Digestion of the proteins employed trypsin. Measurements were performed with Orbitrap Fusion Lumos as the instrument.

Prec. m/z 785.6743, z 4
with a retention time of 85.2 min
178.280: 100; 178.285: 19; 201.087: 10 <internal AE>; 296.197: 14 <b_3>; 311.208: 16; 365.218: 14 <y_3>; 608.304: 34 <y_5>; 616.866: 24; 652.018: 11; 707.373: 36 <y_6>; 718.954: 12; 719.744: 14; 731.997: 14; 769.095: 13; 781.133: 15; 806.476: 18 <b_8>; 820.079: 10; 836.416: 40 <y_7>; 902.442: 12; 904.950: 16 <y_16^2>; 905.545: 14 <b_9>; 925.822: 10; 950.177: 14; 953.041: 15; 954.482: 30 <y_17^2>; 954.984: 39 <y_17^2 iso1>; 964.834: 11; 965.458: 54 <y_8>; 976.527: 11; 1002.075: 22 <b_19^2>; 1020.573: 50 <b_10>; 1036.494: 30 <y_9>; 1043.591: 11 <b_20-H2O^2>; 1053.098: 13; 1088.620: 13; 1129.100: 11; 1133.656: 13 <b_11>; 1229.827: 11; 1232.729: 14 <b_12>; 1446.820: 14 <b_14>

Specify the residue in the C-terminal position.
Lysine, written K.

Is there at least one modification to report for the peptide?
No modification to report.

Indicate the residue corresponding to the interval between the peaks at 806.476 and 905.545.
The difference is 99.069, which corresponds to valine (V), residue mass 99.068.

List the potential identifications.
1. VPVPNVSLVDLVVDLKTDVTAEEVNEAFK 98%

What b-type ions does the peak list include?
b3, b8, b9, b10, b11, b12, b14 and b19.